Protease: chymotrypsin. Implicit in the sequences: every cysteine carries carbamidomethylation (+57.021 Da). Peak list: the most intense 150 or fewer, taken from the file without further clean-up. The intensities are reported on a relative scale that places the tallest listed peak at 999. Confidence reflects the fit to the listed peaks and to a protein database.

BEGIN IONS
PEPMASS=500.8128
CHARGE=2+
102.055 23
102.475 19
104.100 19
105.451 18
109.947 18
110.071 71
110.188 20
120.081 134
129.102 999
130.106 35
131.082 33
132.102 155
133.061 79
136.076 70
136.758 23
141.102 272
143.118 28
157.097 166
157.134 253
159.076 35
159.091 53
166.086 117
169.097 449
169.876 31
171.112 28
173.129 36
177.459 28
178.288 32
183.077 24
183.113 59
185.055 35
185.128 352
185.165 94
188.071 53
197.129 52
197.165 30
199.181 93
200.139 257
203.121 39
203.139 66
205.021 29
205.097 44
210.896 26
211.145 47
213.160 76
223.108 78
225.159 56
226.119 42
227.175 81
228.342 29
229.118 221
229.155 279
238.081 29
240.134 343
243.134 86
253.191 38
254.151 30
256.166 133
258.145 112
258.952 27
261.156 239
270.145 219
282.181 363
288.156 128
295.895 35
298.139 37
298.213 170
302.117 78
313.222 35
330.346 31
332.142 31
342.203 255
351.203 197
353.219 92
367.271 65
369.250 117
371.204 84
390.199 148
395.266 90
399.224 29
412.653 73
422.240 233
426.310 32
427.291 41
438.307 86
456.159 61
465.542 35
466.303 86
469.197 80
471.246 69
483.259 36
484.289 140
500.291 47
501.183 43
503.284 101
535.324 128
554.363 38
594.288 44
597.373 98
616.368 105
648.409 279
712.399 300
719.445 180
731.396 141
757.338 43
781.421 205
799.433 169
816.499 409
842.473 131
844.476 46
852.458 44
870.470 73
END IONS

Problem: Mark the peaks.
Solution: 166.086 = y1 | 223.108 = y2 | 351.203 = y3 | 422.240 = y4 | 535.324 = y5 | 648.409 = y6 | 719.445 = y7 | 816.499 = y8 | 185.128 = b2 | 282.181 = b3 | 353.219 = b4 | 466.303 = b5 | 205.097 = y2-18 | 157.134 = a2 | 438.307 = a5 | 240.134 = int(APA) | 298.213 = int(ALI) | 313.222 = int(IAK) | 369.250 = int(ALIA) | 395.266 = int(PALI) | 426.310 = int(LIAK) | 120.081 = Imm-F

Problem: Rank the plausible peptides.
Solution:
- IAPALIAKGF, near certain, 99%

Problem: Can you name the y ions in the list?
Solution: y1, y2, y3, y4, y5, y6, y7 and y8.

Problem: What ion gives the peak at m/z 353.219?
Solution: m/z 353.219 is due to b4, that is, the first 4 residues (IAPA), charge 1+.